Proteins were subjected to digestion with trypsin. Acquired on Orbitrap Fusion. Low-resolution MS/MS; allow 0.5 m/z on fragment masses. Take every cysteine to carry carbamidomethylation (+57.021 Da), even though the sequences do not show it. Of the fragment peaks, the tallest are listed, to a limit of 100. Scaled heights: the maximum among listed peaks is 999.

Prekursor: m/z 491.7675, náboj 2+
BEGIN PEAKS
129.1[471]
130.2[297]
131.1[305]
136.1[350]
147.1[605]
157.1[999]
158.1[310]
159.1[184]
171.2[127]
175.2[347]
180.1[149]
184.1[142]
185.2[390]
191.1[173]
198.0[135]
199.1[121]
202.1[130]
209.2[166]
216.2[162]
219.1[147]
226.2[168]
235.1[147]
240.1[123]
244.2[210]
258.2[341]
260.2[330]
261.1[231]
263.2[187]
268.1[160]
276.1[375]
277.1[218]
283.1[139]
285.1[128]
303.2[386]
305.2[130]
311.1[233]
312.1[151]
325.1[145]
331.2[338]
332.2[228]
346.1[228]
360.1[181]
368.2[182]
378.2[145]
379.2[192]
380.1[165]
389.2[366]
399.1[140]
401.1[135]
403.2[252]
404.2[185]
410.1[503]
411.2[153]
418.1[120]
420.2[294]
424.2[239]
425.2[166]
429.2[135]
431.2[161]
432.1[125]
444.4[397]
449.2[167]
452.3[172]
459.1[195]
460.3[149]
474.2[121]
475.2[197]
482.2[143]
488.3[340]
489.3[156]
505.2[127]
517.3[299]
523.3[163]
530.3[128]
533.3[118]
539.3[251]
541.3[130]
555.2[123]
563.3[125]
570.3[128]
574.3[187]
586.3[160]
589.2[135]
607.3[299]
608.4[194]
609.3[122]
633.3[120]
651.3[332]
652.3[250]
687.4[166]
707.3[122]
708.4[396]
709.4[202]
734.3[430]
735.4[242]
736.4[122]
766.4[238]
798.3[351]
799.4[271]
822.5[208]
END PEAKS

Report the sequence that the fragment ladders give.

Precursor m/z = 491.7675, charge = 2+, neutral mass = 981.520 Da.

y ions, from the C-terminus, starting at water plus a proton (19.018):
y1 147.1: +128.1 = K/Q
y2 276.1: +129.0 = E
y3 389.2: +113.1 = L/I
y4 488.3: +99.1 = V
y5 651.3: +163.0 = Y
y6 798.3: +147.0 = possibly F, or M(+15.99)
MH+ - last y ion: 184.2 = a gap consistent with A + L/I, or P + S

b ladder, starting at 1.007 for a proton, read from the N-terminus:
b2 185.2: +184.2 = a gap consistent with A + L/I, or P + S
b ion 707.3: +522.1 = a gap (residues unknown)
From: last b ion; to: whole peptide (MH+ - H2O); difference: 257.2 = a gap consistent with A + W, or C(+57.02) + P, or E + K/Q, or R + T

The steps fix [gap 184.2][gap 147.0]YVLE(K/Q), where a mass stands for residues that they leave open. L is written for L/I.

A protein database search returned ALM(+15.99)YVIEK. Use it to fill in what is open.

Gap 184.2 -> AL (184.121)
Gap 147.0 -> M(+15.99) (147.035)
Whole peptide: calculated 981.521 Da, measured 981.520.

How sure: 99%
Peak annotations:
y1 147.1
y2 276.1
y3 389.2
y4 488.3
y5 651.3
y6 798.3
b2 185.2
b6 707.3
y1-H2O 129.1
a2 157.1
Imm-Y 136.1